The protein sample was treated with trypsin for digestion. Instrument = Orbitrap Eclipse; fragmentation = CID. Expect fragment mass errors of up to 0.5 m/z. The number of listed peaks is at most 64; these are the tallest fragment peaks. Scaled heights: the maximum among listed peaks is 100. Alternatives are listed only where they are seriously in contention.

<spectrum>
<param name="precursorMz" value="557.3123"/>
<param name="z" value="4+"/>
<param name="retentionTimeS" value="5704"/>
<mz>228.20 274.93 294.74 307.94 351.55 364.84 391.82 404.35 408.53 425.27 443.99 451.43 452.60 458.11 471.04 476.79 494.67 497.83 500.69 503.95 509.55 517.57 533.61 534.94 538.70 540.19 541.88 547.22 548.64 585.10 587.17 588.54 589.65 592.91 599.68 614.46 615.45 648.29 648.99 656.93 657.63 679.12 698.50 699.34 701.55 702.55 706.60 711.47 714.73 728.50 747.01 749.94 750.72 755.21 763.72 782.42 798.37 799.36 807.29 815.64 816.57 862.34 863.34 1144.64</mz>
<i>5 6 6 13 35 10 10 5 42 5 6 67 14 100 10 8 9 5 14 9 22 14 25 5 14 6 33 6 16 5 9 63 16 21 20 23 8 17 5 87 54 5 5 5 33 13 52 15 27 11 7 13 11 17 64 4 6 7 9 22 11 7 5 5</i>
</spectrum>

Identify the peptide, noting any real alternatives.
(+304.21)-VIAINVDDPDAANYK(+304.21)
Posterior probability: 99%

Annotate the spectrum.
* 307.94 = y2^2+
* 351.55 = b4^2+
* 364.84 = y3^2+
* 404.35 = b1
* 408.53 = b5^2+
* 451.43 = y1
* 452.60 = y1 iso1
* 458.11 = b6^2+
* 517.57 = b2
* 541.88 = y7^2+
* 588.54 = b3
* 589.65 = b3 iso1
* 599.68 = y8^2+
* 614.46 = y2
* 615.45 = y2 iso1
* 656.93 = y9^2+
* 679.12 = b10^2+
* 701.55 = b4
* 702.55 = b4 iso1
* 706.60 = y10^2+
* 711.47 = y3-17
* 714.73 = b11^2+
* 728.50 = y3
* 749.94 = b12^2+
* 763.72 = y11^2+
* 807.29 = b13^2+
* 815.64 = b5
* 816.57 = b5 iso1
* 1144.64 = b8

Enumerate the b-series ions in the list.
b1, b2, b3, b4, b5, b6, b8, b10, b11, b12 and b13.

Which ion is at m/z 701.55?
What appears at m/z 701.55 is b4, namely the first 4 residues (VIAI), charge 1+.

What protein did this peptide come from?
Inorganic pyrophosphatase (Ppa1, Q9D819), residues 156 to 170.

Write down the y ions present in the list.
y1, y2, y3, y7, y8, y9, y10 and y11.